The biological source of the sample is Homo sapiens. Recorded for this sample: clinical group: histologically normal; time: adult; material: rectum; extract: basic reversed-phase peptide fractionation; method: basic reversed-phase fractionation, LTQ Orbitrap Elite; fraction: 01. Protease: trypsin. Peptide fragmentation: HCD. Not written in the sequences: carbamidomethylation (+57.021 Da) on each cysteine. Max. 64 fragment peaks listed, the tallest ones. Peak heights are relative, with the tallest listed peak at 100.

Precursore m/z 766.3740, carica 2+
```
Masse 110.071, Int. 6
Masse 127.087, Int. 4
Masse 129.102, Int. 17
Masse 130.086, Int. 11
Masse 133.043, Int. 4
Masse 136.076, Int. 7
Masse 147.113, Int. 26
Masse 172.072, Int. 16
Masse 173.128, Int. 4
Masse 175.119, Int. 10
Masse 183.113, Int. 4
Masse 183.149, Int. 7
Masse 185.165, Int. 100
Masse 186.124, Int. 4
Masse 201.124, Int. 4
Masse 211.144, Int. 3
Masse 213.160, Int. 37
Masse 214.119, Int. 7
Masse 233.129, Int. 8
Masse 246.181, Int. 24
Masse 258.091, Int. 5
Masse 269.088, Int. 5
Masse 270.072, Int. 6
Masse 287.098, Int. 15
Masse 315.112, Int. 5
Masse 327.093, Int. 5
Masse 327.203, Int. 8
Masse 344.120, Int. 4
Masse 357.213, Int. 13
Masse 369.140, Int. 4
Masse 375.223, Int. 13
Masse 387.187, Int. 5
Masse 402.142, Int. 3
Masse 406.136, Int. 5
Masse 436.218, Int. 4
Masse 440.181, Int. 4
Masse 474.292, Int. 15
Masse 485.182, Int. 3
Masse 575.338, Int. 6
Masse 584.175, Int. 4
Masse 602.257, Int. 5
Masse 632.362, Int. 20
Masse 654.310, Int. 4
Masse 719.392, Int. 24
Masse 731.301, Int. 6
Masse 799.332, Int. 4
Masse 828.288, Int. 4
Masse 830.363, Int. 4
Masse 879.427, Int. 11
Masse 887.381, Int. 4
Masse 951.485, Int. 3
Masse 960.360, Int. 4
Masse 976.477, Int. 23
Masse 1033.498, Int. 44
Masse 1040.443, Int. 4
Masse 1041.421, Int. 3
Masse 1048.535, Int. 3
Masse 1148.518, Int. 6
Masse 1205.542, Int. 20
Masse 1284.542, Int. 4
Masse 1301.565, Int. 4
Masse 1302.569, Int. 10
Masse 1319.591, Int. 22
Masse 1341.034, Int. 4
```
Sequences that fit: {"LVNGDGPCSGTVEVK": 0.99}
Formula: C63H106N18O24S; Calculated mass: 1530.7348 Da; Organism: Homo sapiens; Observed mass: 1530.733 Da
Fragment assignments: 147.113 = y1 +K, 246.181 = y2 +V, 375.223 = y3 +E, 474.292 = y4 +V, 575.338 = y5 +T, 632.362 = y6 +G, 719.392 = y7 +S, 879.427 = y8 +C, 976.477 = y9 +P, 1033.498 = y10 +G, 1148.518 = y11 +D, 1205.542 = y12 +G, 1319.591 = y13 +N, 213.160 = b2 +LV, 327.203 = b3 +N, 129.102 = y1-18, 130.086 = y1-17, 357.213 = y3-18, 1302.569 = y13-17, 1040.443 = b11-18, 1041.421 = b11-17, 185.165 = a2, 172.072 = NG internal, 173.128 = TV-28 internal, 183.113 = TV-18 internal, 186.124 = VN-28 internal, 201.124 = TV internal, 214.119 = VN internal, 258.091 = PC internal, 287.098 = NGD internal, 315.112 = GPC internal, 344.120 = NGDG internal, 387.187 = GTVE internal, 402.142 = GPCS internal, 406.136 = CSGT internal, 602.257 = PCSGTV internal, 133.043 = immonium C(cam)